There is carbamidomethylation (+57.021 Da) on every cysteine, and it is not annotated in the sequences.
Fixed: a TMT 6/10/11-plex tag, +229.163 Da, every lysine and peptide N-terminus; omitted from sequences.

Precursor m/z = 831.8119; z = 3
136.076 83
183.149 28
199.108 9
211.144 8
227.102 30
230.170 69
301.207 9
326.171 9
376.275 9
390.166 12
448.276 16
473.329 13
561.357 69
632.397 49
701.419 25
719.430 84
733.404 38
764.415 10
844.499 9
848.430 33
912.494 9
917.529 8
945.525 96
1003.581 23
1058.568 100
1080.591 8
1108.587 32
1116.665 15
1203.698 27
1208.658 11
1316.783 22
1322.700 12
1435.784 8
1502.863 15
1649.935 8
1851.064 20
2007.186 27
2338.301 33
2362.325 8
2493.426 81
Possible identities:
1. SAEKEISLWFKPEEL, fairly high
Formula: C108[13C]12H188N21[15N]3O32
Error: +0.1 ppm
Intensity explained: 26%
Bonds covered: 8 of 14
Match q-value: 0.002
Protein match: Nucleoside diphosphate kinase B (NME2, P22392)
Precursor neutral mass: 2492.414 Da
Fragment matches:
m/z 230.170: intact tag
m/z 844.499: y5
m/z 1003.581: b5
m/z 1116.665: b6
m/z 1203.698: b7
m/z 1316.783: b8
m/z 1502.863: b9
m/z 1649.935: b10
m/z 2007.186: b11
m/z 2362.325: b14
m/z 2493.426: parent

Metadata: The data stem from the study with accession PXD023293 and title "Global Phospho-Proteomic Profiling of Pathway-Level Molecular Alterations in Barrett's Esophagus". The origin of the sample is Homo sapiens. Digestion: trypsin. Spectra were acquired on Q Exactive HF-X. Note that fragments of known charge are reported as if singly charged.